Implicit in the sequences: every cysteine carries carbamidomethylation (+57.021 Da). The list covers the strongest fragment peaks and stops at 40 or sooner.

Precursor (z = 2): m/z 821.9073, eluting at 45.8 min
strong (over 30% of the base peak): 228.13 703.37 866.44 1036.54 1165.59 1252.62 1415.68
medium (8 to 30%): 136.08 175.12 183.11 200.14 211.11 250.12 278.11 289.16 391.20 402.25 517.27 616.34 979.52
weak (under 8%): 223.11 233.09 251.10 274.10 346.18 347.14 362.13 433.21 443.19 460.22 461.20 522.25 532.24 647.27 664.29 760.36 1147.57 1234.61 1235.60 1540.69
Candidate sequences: {"LNYSEGLYSVDLNR": 0.99}
Theoretical neutral mass: 1641.7999 Da; Bonds covered: 12 of 13; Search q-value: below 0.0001; Stretches of unproven order: L1-N2
Fragment matches: 136.08 = Y immonium, 175.12 = y1+, 200.14 = a2+, 211.11 = b2-NH3+, 223.11 = internal-YS-CO, 228.13 = b2+, 233.09 = internal-YS-H2O, 250.12 = internal-NY-CO, 251.10 = internal-YS, 274.10 = internal-SEG, 278.11 = internal-NY, 289.16 = y2+, 391.20 = b3+, 402.25 = y3+, 460.22 = b4-H2O+, 461.20 = b4-NH3+, 517.27 = y4+, 616.34 = y5+, 647.27 = b6-NH3+, 664.29 = b6+, 703.37 = y6+, 760.36 = b7-NH3+, 866.44 = y7+, 979.52 = y8+, 1036.54 = y9+, 1147.57 = y10-H2O+, 1165.59 = y10+, 1234.61 = y11-H2O+, 1235.60 = y11-NH3+, 1252.62 = y11+, 1415.68 = y12+

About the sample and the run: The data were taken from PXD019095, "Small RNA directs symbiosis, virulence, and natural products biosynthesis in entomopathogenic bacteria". The sample was sourced from Photorhabdus laumondii. Peptides were generated by digestion with trypsin. What were the spectra measured on? Q Exactive.